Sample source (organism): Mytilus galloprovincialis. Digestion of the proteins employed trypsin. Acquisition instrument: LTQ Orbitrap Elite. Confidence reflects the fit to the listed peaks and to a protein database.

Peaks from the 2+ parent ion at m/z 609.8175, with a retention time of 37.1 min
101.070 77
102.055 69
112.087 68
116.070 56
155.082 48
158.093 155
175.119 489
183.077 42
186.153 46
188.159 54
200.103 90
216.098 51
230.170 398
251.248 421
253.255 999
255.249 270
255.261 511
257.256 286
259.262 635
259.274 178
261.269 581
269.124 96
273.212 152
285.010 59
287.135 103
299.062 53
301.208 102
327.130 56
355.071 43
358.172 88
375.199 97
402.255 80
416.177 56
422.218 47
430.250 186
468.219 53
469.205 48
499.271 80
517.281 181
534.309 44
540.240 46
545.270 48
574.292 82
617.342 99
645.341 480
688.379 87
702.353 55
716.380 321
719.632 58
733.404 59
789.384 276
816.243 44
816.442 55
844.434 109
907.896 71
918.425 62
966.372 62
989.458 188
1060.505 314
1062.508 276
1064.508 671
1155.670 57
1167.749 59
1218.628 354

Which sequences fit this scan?
* [+229.1629]-AESQAQAER (prob. 99%)

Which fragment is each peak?
101.070 is imm(Q); 102.055 is imm(E); 112.087 is imm(R-NH3); 158.093 is y1-NH3; 175.119 is y1; 230.170 is intact tag; 273.212 is a1; 287.135 is y2-NH3; 301.208 is b1; 358.172 is y3-NH3; 375.199 is y3; 402.255 is a2; 416.177 is ESQA internal; 430.250 is b2; 499.271 is b3-H2O; 517.281 is b3; 574.292 is y5; 617.342 is a4; 645.341 is b4; 688.379 is a5; 702.353 is y6; 716.380 is b5; 789.384 is y7; 816.442 is a6; 844.434 is b6; 918.425 is y8; 1218.628 is p

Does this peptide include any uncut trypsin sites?
No site was missed.

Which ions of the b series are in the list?
b1, b2, b3, b4, b5 and b6.